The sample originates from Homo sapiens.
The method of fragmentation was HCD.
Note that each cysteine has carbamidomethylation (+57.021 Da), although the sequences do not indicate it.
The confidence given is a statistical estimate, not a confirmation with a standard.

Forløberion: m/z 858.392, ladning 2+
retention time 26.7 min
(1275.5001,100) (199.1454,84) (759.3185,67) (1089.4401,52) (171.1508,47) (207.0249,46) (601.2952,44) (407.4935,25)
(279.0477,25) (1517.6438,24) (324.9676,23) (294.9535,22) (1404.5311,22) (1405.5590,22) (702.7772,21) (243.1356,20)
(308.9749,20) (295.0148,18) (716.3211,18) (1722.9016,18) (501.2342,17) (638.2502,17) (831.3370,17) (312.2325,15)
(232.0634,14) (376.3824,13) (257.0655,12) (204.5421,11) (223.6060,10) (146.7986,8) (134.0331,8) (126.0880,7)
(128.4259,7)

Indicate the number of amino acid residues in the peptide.
A total of 15 residues.

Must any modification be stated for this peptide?
No.

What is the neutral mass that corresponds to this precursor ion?
The calculation (m/z − 1.00728) × 2 returns 1714.769 Da.

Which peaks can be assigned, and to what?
{"y5": 601.30, "y6": 716.32, "y7": 831.34, "y9": 1089.44, "y11": 1275.50, "y11^2": 638.25, "y12": 1404.53, "y12^2": 702.78, "y13": 1517.64, "y13^2": 759.32, "b2": 199.15, "b3": 312.23, "a2": 171.15, "internal LE": 243.14}

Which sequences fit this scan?
* VVLEGEEEDDHTSEK (99%)

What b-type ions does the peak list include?
b2 and b3.